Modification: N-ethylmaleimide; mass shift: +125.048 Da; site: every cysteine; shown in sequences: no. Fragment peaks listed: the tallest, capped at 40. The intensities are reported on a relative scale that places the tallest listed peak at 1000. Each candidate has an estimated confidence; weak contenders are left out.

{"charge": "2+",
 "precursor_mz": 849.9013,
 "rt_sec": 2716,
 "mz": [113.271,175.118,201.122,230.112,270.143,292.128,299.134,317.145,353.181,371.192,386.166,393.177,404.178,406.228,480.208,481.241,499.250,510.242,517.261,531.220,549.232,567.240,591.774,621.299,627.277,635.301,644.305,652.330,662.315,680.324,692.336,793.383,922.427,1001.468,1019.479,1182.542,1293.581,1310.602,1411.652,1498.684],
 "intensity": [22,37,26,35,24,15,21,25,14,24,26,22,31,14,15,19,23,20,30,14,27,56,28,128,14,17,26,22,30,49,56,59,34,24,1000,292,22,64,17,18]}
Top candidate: ISSTQYPETAPSFDR 0.99
Modifications: none
Formula: C74H111N19O27
Monoisotopic mass: 1697.7897 Da
Error: -1.0 ppm
Backbone bonds with an ion: 10 of 14
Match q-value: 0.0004
Ions assigned:
175.118: y1+
201.122: b2+
230.112: internal-TQ
270.143: b3-H2O+
292.128: internal-QY
299.134: internal-STQ-H2O
317.145: internal-STQ
371.192: b4-H2O+
393.177: internal-TQY
404.178: internal-SSTQ
480.208: internal-STQY
499.250: b5-H2O+
510.242: y9++
517.261: b5+
591.774: y10++
621.299: y5+
652.330: a6+
662.315: b6-H2O+
680.324: b6+
692.336: y6+
793.383: y7+
922.427: y8+
1001.468: y9-H2O+
1019.479: y9+
1182.542: y10+
1293.581: y11-NH3+
1310.602: y11+
1411.652: y12+
1498.684: y13+

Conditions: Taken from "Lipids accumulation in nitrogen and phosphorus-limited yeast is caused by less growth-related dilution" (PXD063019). Organisms in this study: Yarrowia lipolytica and Rhodotorula toruloides. Digested with trypsin. Ion dissociation was performed by HCD.